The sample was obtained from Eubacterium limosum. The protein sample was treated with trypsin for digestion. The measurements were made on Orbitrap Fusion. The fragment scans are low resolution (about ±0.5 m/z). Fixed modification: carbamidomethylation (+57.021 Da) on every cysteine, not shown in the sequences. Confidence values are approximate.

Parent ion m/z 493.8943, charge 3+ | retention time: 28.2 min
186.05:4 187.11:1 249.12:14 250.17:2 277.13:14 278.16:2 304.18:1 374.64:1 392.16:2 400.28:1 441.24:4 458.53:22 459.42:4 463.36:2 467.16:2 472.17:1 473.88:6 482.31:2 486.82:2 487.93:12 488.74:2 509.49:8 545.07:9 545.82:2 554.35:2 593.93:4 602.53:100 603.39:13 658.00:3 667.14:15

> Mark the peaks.
* 602.53 = y10++
* 667.14 = y11++
* 277.13 = b2+
* 249.12 = a2+
* 487.93 = precursor-H2O+++
* 545.07 = y9++
* 509.49 = y8++
* 473.88 = y7++
* 441.24 = y3+
* 658.00 = y11-H2O++
* 392.16 = b3+

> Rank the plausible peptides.
FEDAAFNMIHER 99%

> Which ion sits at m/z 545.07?
That peak, m/z 545.07, is y9++: the last 9 residues (AAFNMIHER), charge 2+.

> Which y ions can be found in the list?
y3, y7, y8, y9, y10 and y11.